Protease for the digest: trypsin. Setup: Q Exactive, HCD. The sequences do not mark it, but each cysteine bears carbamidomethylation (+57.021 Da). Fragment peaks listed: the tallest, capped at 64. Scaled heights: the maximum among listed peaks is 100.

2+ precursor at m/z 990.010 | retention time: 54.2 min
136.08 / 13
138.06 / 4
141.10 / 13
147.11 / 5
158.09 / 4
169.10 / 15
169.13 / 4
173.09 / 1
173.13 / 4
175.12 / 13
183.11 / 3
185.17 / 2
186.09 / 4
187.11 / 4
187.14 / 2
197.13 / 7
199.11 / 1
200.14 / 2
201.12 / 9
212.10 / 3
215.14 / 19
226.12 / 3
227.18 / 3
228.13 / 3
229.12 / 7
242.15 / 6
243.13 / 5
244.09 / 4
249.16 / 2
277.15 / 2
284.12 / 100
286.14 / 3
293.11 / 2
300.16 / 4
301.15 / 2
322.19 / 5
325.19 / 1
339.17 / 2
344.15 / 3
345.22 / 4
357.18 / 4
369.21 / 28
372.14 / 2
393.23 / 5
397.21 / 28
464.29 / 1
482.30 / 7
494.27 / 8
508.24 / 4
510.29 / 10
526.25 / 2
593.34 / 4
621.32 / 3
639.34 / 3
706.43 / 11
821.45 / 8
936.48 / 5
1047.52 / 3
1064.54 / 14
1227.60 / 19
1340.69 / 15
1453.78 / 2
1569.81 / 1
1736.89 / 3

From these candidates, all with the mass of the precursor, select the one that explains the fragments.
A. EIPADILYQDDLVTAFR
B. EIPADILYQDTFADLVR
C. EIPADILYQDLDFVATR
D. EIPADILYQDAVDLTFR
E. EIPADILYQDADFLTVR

Option A, EIPADILYQDDLVTAFR.

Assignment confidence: 0.99
Interpreted peaks: 136.08 (Imm-Y); 158.09 (y1-NH3); 175.12 (y1); 215.14 (a2); 243.13 (b2); 284.12 (internal-PAD); 300.16 (internal-ADI); 322.19 (y2); 344.15 (internal-DDL); 393.23 (y3); 397.21 (internal-IPAD); 494.27 (y4); 508.24 (b5-H2O); 510.29 (internal-PADIL); 526.25 (b5); 593.34 (y5); 621.32 (b6-H2O); 639.34 (b6); 706.43 (y6); 821.45 (y7); 936.48 (y8); 1047.52 (y9-NH3); 1064.54 (y9); 1227.60 (y10); 1340.69 (y11); 1453.78 (y12); 1736.89 (y15)